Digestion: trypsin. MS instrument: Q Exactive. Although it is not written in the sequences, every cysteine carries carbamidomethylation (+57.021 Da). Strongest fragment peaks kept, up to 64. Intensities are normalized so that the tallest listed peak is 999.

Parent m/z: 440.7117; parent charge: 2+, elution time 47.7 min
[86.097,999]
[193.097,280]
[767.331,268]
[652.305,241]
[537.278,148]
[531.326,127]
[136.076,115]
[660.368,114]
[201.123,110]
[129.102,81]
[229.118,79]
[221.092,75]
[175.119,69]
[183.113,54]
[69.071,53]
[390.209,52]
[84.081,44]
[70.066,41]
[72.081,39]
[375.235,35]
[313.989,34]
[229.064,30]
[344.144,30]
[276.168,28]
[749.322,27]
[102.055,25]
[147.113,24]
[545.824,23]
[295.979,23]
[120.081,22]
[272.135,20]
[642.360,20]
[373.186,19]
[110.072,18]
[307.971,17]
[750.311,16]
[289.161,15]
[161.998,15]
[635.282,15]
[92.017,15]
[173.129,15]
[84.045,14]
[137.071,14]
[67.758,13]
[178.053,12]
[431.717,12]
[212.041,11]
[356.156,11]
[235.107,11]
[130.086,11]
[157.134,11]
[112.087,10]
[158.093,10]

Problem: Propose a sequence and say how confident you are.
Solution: IDDFTNR
Match confidence: near certain
Could also be: none

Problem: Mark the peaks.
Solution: 86.097 = L/I immonium; 112.087 = R-NH3 immonium; 120.081 = F immonium; 158.093 = y1-NH3; 175.119 = y1; 201.123 = a2; 229.118 = b2; 272.135 = y2-NH3; 289.161 = y2; 344.144 = b3; 373.186 = y3-NH3; 390.209 = y3; 537.278 = y4; 635.282 = y5-NH3; 652.305 = y5; 749.322 = y6-H2O; 750.311 = y6-NH3; 767.331 = y6

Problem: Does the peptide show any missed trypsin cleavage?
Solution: None.

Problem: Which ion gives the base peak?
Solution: At m/z 86.097 the ion is L/I immonium, which denotes the immonium ion of leucine or isoleucine.

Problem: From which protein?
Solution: DNA-binding protein SMUBP-2 (LOC104222404, A0A1U7WBA4, Nicotiana sylvestris), residues 283 to 289; it is shared, with other genes numbering 2.